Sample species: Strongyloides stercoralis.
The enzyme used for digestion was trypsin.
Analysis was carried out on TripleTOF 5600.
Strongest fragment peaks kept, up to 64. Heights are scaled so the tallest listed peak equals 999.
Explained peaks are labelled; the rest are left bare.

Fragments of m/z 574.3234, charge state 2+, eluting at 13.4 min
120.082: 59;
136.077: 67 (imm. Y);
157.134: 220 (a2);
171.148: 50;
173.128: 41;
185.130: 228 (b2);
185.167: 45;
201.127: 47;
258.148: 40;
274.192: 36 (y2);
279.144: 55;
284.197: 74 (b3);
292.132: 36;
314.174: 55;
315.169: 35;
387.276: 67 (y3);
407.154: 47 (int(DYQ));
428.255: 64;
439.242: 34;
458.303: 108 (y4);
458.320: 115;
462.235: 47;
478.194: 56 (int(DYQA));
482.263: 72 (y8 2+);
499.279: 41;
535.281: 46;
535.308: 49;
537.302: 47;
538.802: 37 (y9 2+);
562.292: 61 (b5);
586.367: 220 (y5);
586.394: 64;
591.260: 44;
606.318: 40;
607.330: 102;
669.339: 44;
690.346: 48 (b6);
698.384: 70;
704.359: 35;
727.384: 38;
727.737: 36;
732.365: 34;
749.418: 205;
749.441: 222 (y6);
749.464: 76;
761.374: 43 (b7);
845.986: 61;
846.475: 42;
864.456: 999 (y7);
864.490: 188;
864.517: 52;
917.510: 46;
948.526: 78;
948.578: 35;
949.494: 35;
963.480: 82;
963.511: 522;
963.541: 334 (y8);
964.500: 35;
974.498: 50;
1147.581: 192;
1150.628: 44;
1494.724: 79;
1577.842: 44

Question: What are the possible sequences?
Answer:
1. ALVDYQALVR (prob. 0.90)